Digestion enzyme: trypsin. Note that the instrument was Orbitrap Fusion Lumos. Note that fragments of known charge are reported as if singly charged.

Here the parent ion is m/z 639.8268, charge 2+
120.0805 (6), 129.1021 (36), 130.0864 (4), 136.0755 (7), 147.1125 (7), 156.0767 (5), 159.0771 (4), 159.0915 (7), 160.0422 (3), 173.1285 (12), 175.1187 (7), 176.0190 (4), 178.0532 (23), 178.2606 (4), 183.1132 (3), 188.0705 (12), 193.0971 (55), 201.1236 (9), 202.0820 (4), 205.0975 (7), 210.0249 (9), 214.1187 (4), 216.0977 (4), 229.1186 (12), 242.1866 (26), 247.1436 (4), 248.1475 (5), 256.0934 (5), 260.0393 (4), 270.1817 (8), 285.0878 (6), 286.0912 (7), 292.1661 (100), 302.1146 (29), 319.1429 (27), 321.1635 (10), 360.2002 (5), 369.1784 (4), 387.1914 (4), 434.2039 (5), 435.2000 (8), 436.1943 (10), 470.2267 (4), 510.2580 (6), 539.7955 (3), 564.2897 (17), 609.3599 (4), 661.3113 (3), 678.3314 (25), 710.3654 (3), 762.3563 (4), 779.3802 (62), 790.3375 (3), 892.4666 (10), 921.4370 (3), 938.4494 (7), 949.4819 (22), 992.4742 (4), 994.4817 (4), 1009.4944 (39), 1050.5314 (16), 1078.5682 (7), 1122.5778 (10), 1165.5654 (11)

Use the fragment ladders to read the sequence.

Precursor m/z = 639.8268, charge = 2+, neutral mass = 1277.639 Da.

The y series is read from the C-terminus and starts from water plus a proton (19.018):
y1 175.1187: +156.1009 = R
y 360.2002: +185.0815 = a gap, perhaps A + N, or G + Q
y 564.2897: +204.0895 = a gap, perhaps F + G
y 678.3314: +114.0417 = N
y 779.3802: +101.0488 = T
y 892.4666: +113.0864 = L/I
y 949.4819: +57.0153 = G
y 1050.5314: +101.0495 = T
y 1165.5654: +115.0340 = D
The gap from the last y ion to the whole peptide (MH+) is 113.08, which corresponds to L/I

We read the b series from the N-terminus, starting from a proton (1.007):
b2 229.1186: +228.1113 = a gap, perhaps D + L/I, or E + V, or M + P
b4 387.1914: +158.0728 = a gap, perhaps A + S, or G + T

Sequence with mass gaps: LDTGLTN<204.0895><185.0815>R. Each L may be isoleucine.

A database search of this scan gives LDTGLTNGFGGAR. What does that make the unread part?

GF weighs 204.090, for the gap of 204.0895.
GGA weighs 185.080, for the gap of 185.0815.
Whole peptide: calculated 1277.636 Da, measured 1277.639.

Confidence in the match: secure, 99%
Ion assignments:
| m/z | ion |
|---|---|
| 175.1187 | y1 |
| 360.2002 | y4 |
| 564.2897 | y6 |
| 678.3314 | y7 |
| 779.3802 | y8 |
| 892.4666 | y9 |
| 949.4819 | y10 |
| 1050.5314 | y11 |
| 1165.5654 | y12 |
| 229.1186 | b2 |
| 387.1914 | b4 |
| 661.3113 | y7-NH3 |
| 762.3563 | y8-NH3 |
| 369.1784 | b4-H2O |
| 201.1236 | a2 |
| 319.1429 | internal NGF |
| 120.0805 | imm. F |